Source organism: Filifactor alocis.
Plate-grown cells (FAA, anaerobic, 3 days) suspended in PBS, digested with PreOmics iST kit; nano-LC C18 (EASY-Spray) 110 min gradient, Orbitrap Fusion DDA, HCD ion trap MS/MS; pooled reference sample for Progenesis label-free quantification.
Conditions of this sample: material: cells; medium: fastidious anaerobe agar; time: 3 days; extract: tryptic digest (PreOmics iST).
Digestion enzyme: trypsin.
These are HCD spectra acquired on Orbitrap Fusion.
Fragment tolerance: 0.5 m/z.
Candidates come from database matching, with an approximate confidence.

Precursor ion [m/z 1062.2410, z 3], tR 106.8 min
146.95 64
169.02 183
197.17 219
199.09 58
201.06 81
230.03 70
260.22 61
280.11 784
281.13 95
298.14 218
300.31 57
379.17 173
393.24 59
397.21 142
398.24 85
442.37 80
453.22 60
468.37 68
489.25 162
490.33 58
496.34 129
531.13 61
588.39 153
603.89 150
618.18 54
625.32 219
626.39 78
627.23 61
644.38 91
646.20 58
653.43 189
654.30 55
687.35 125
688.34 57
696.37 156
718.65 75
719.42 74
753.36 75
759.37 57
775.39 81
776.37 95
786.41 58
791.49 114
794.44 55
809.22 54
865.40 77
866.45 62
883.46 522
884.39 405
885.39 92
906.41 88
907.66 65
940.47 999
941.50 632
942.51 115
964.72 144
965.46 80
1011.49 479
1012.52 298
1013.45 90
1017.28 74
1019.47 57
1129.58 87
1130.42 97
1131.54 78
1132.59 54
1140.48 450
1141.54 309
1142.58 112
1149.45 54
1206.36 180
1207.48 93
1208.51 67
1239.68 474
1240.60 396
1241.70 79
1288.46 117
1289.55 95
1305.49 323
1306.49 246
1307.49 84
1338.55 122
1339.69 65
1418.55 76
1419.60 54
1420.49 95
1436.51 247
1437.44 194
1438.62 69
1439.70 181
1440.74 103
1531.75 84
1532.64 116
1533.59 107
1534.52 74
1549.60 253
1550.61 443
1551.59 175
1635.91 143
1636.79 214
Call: IGMTQIFDENGVMIPVTVVEAGPVVVTQIK, probability 99%
Calculated monoisotopic mass: 3183.6923 Da; Precursor mass error: +2.8 ppm; Bonds covered: 20 of 29; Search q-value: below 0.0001; Protein match: Large ribosomal subunit protein uL3 (rplC, D6GQ72); Organism: Filifactor alocis; Precursor neutral mass: 3183.701 Da; Stretches of unproven order: I1-Q5, I6-D8, E9-N10, P15-V16, T27-Q28
Fragment assignments:
m/z 146.95: y1
m/z 260.22: y2
m/z 442.37: y8 2+
m/z 489.25: y4
m/z 490.33: y4 13C
m/z 531.13: b5
m/z 588.39: y5
m/z 603.89: b11 2+
m/z 653.43: b12 2+
m/z 687.35: y6
m/z 688.34: y6 13C
m/z 775.39: b14 2+
m/z 786.41: y7
m/z 865.40: y8-H2O
m/z 883.46: y8
m/z 906.41: b8
m/z 940.47: y9
m/z 941.50: y9 13C
m/z 1011.49: y10
m/z 1012.52: y10 13C
m/z 1017.28: b9-H2O
m/z 1140.48: y11
m/z 1141.54: y11 13C
m/z 1149.45: b10
m/z 1206.36: b11
m/z 1207.48: b11 13C
m/z 1239.68: y12
m/z 1240.60: y12 13C
m/z 1288.46: b12-NH3
m/z 1289.55: b12-NH3 13C
m/z 1305.49: b12
m/z 1306.49: b12 13C
m/z 1338.55: y13
m/z 1418.55: b13-H2O
m/z 1436.51: b13
m/z 1437.44: b13 13C
m/z 1439.70: y14
m/z 1440.74: y14 13C
m/z 1532.64: b14-NH3
m/z 1533.59: b14-NH3 13C
m/z 1549.60: b14
m/z 1635.91: y16